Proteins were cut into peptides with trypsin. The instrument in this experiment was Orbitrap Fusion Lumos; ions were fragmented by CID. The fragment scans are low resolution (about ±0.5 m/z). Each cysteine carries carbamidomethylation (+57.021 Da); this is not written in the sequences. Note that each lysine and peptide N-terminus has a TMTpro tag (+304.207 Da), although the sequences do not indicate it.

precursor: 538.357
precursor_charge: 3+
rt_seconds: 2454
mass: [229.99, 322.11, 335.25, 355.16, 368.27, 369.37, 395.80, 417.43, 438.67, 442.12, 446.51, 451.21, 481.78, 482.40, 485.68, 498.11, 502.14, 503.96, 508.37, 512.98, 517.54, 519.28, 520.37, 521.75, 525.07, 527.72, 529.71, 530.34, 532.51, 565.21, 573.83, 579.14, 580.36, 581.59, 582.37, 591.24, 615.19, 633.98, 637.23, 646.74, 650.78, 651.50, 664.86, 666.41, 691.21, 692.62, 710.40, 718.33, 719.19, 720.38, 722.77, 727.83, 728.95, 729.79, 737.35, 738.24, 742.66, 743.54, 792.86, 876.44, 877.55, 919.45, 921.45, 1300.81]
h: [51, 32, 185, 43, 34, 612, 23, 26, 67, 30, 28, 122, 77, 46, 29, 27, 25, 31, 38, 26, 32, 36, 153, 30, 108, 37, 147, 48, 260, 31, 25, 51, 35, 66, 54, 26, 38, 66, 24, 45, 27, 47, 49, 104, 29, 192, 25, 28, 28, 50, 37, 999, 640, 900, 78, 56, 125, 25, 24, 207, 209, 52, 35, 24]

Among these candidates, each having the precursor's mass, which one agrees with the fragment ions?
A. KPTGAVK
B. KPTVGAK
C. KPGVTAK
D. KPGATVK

Best fit: D

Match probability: 0.95
Identified fragments: b1++ at 369.37, y6+ at 876.44, y1+ at 451.21, b1+ at 737.35, b4++ at 481.78, y6++ at 438.67, y3+ at 651.50